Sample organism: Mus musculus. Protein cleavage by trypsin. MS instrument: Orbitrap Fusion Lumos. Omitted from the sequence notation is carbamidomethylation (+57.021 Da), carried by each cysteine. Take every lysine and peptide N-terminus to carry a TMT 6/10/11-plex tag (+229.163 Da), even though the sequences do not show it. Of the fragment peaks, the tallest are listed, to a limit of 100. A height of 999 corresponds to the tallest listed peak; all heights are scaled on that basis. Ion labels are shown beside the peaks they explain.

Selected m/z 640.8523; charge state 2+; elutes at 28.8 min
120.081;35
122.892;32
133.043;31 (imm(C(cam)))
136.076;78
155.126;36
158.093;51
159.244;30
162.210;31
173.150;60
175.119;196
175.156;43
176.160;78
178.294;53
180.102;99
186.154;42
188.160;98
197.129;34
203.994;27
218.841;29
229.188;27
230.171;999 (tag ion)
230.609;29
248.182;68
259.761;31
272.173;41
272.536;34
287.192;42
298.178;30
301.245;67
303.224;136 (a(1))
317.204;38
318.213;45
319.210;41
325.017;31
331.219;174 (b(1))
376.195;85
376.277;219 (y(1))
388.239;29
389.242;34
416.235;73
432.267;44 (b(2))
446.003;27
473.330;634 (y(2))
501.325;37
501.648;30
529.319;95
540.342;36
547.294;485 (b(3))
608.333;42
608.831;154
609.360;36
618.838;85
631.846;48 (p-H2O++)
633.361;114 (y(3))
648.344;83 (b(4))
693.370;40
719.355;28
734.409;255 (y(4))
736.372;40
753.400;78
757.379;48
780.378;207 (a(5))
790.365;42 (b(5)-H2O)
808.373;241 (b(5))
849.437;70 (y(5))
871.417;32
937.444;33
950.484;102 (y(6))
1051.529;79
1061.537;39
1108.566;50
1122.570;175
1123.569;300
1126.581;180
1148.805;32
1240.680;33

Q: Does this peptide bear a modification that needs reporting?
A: No.

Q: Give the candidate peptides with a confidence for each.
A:
#1 TTDTCPK - 0.99

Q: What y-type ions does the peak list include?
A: y1, y2, y3, y4, y5 and y6.

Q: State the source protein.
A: Protein piccolo (Pclo, Q9QYX7), residues 2459 to 2465.

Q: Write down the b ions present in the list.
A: b1, b2, b3, b4 and b5.

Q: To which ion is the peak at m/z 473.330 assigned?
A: m/z 473.330, ion y(2), the last 2 residues (PK), charge 1+.